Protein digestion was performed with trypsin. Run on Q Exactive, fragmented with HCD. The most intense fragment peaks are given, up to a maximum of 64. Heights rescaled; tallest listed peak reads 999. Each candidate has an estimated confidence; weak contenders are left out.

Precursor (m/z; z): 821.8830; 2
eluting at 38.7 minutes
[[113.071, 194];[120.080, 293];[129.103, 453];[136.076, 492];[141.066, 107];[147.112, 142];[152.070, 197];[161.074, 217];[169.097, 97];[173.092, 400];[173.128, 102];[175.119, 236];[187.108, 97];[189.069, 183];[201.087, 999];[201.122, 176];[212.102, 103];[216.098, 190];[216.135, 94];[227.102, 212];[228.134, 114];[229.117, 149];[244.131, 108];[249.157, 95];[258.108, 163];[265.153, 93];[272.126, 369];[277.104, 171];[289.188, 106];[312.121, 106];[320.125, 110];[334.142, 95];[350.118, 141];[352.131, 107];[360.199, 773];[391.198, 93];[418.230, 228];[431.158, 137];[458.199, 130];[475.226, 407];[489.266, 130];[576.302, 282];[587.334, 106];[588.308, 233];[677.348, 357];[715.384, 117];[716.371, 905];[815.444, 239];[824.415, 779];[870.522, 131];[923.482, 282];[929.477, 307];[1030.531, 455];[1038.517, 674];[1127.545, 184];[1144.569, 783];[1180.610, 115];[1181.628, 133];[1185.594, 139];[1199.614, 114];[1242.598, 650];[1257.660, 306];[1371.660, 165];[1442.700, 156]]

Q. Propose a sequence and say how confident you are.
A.
  AEAEGFDVFTSAEAAK [99%]

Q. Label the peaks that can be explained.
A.
- Imm-F, 120.08
- y(1)-18, 129.10
- y(1), 147.11
- a(2), 173.09
- b(2), 201.09
- y(2)-17, 201.12
- a(3), 244.13
- internal AEG, 258.11
- b(3), 272.13
- y(3), 289.19
- internal GFD, 320.13
- internal EGF, 334.14
- y(4), 418.23
- y(5), 489.27
- y(6), 576.30
- y(7), 677.35
- y(8), 824.42
- y(9), 923.48
- y(10), 1038.52
- y(11), 1185.59
- y(12), 1242.60
- y(13), 1371.66
- y(14), 1442.70

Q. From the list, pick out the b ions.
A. b2 and b3.

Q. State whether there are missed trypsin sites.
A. No, none.

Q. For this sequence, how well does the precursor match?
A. The calculated value is m/z 821.8834, and the resulting error is -0.5 ppm.